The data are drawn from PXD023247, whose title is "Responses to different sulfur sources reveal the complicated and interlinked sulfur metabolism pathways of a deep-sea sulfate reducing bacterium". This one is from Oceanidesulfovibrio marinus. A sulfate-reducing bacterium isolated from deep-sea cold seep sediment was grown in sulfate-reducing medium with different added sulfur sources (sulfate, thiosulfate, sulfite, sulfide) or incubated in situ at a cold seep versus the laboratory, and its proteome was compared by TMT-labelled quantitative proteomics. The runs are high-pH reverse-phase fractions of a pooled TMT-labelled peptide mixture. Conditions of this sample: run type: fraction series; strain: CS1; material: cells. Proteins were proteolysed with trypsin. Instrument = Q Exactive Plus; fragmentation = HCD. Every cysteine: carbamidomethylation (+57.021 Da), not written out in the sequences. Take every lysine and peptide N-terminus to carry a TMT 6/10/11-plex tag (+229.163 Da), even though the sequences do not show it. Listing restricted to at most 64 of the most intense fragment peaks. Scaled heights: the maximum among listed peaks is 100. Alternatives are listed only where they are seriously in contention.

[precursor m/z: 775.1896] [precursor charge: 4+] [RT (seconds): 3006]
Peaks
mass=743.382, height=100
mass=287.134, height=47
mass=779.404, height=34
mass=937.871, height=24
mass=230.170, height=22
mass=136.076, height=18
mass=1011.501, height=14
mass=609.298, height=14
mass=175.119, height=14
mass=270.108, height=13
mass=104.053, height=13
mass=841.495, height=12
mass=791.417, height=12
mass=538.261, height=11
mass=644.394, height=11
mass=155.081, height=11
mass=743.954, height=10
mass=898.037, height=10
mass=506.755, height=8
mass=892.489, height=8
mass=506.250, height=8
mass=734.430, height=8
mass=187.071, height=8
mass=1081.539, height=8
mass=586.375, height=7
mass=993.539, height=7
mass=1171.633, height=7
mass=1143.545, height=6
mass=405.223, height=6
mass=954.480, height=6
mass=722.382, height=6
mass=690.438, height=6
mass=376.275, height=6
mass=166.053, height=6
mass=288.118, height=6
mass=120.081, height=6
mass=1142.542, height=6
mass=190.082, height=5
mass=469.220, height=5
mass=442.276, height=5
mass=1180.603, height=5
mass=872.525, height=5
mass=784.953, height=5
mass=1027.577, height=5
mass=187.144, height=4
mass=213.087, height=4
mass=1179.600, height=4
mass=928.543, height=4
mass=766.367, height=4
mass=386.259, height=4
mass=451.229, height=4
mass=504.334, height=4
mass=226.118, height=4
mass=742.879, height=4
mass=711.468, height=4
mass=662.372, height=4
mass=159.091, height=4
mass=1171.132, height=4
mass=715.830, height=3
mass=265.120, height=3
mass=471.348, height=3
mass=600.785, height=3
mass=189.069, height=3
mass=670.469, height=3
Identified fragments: 136.076 is immonium Y | 190.082 is y2 | 230.170 is cleaved tag | 270.108 is y3-NH3 | 287.134 is y3 | 288.118 is internal-DTA | 586.375 is internal-DIK | 644.394 is y4 | 690.438 is b4 | 734.430 is b12^2+ | 784.953 is b13^2+ | 841.495 is b14^2+ | 898.037 is b15^2+ | 937.871 is b23^3+ | 1027.577 is b18^2+ | 1171.132 is b21^2+ | 1171.633 is b21^2+ isotope
Call: YILAPVGVRPGDTLLSGDTADIKPGN (confidence 0.90)
Precursor mass error: +2.2 ppm | Matched intensity: 33% | Bond coverage: 10 of 25 | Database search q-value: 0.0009